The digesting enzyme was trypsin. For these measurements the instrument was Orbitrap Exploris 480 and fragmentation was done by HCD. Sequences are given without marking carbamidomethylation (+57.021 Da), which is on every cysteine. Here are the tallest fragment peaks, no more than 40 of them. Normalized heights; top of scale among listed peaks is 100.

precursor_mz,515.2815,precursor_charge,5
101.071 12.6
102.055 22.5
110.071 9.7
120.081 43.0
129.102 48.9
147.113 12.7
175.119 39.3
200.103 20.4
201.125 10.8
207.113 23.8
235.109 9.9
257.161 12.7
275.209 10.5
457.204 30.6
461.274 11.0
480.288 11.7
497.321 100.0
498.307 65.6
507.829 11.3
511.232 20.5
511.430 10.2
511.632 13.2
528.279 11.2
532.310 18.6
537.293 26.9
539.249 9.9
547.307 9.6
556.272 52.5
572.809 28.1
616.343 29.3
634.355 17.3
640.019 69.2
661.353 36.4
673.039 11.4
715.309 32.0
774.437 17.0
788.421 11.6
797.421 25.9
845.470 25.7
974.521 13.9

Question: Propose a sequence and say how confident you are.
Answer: AQEQVVAGTLHHLTLEAIEAGEKK
Confidence: high

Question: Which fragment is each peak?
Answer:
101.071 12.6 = imm. Q
102.055 22.5 = imm. E
110.071 9.7 = imm. H
120.081 43.0 = unknown
129.102 48.9 = y1-H2O+
147.113 12.7 = y1+
175.119 39.3 = unknown
200.103 20.4 = b2+
201.125 10.8 = unknown
207.113 23.8 = unknown
235.109 9.9 = unknown
257.161 12.7 = unknown
275.209 10.5 = y2+
457.204 30.6 = b4+
461.274 11.0 = y4+
480.288 11.7 = unknown
497.321 100.0 = unknown
498.307 65.6 = unknown
507.829 11.3 = unknown
511.232 20.5 = unknown
511.430 10.2 = unknown
511.632 13.2 = unknown
528.279 11.2 = a5+
532.310 18.6 = y5+
537.293 26.9 = unknown
539.249 9.9 = b5-NH3+
547.307 9.6 = unknown
556.272 52.5 = b5+
572.809 28.1 = unknown
616.343 29.3 = y17+++
634.355 17.3 = unknown
640.019 69.2 = y18+++
661.353 36.4 = y6+
673.039 11.4 = y19+++
715.309 32.0 = unknown
774.437 17.0 = y7+
788.421 11.6 = y14++
797.421 25.9 = unknown
845.470 25.7 = y8+
974.521 13.9 = y9+

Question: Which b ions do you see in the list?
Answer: b2, b4 and b5.